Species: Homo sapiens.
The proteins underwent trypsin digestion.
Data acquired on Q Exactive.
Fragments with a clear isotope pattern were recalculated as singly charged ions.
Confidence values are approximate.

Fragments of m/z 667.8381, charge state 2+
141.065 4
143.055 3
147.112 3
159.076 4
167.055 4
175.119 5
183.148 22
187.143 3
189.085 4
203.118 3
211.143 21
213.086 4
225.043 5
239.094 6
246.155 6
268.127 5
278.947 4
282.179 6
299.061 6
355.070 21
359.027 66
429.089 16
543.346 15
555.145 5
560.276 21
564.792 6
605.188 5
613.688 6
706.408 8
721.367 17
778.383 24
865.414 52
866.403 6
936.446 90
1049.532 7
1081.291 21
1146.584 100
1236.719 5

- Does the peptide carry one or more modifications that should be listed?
  No modification to report.

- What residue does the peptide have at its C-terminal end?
  Residue: arginine (R).

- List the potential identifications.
  STPLASGPSSFQR 0.99

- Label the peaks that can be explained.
  y(11) = 1146.584, y(9) = 936.446, y(8) = 865.414, y(7) = 778.383, int(PL-CO) = 183.148, int(PL) = 211.143, y(6) = 721.367, y(10) = 1049.532, int(PLA) = 282.179, y(11)-H2O++ = 564.792, b(3)-H2O = 268.127, y(1) = 175.119, int(AS) = 159.076, b(2) = 189.085, int(AS-H2O) = 141.065

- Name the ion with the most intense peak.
  m/z 1146.584 is due to y(11), that is, the last 11 residues (PLASGPSSFQR), charge 1+.